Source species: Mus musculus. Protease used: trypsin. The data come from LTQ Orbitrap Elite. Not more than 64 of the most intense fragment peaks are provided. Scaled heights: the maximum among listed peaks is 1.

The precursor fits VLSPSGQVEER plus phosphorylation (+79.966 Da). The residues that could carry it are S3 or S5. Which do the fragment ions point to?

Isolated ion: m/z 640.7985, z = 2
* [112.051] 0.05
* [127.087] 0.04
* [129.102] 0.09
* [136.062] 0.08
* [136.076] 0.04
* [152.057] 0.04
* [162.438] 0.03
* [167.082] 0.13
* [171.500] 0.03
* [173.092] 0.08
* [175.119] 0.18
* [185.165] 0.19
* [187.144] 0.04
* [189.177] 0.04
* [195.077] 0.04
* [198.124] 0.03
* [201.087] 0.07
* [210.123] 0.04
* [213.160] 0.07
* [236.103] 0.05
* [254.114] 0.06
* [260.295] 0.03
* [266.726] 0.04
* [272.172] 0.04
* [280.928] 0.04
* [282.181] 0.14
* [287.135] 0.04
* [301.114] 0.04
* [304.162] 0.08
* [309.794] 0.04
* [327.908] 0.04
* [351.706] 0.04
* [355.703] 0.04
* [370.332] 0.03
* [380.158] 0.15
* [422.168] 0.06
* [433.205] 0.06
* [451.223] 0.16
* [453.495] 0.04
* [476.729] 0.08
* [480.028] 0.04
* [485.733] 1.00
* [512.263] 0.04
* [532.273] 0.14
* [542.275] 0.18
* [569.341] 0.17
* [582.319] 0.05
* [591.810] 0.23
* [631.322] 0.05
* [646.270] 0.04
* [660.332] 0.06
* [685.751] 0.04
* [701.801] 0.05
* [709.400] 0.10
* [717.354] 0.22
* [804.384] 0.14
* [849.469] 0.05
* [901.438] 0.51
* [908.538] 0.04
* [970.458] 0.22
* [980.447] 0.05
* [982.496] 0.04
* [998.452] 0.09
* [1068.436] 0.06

Site: S3. Peptide: VLS[Phospho]PSGQVEER. There is a fit between b3 at 380.158, y8²⁺ at 451.223 and y8 at 901.438 and S3, and none between b3 at 380.158, y8²⁺ at 451.223 and y8 at 901.438 and S5.

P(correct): 99%
What each peak is: y1 +R 175.119; y2 +E 304.162; y3 +E 433.205; y4 +V 532.273; y5 +Q 660.332; y6 +G 717.354; y7 +S 804.384; y8 +P 901.438; y8²⁺ 451.223; y9 +S[Phospho] 1068.436; b2 +VL 213.160; b3 +S[Phospho] 380.158; y2-NH3 287.135; y9-H3PO4 970.458; y9-H3PO4²⁺ 485.733; y10-H3PO4²⁺ 542.275; b3-H3PO4 282.181; a2 185.165; parent-H3PO4²⁺ 591.810